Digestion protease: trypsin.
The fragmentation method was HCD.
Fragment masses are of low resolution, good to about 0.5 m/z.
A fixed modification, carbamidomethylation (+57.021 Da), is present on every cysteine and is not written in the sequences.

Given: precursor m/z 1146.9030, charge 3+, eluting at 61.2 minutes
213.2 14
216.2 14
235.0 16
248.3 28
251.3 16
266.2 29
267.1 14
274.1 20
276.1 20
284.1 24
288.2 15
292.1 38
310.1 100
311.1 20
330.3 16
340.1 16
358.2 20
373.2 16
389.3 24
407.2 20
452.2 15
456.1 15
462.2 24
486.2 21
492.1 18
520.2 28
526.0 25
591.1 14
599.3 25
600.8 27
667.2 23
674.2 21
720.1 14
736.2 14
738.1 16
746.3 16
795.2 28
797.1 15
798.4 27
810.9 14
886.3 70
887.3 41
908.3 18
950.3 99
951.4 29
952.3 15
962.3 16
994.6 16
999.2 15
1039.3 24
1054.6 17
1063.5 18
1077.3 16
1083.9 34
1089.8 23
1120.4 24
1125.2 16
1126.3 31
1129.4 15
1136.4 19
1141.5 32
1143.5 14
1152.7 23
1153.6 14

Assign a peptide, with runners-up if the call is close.
ATHPLFQIMLAFQNTPDAELHLPDM[Oxidation]ESSLR
Match confidence: almost certain, 99%

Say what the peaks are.
288.2: y(2), 292.1: b(3)-18, 310.1: b(3), 407.2: b(4), 462.2: y(4), 520.2: b(5), 591.1: y(5), 600.8: y(10)^2+, 667.2: b(6), 738.1: y(6), 795.2: b(7), 908.3: b(8), 950.3: y(8), 951.4: y(8) 13C, 999.2: b(18)^2+, 1039.3: b(9), 1063.5: y(9), 1152.7: b(10), 1153.6: b(10) 13C

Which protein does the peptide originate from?
Dimodular nonribosomal peptide synthase (dhbF, P45745), residues 1391 to 1420.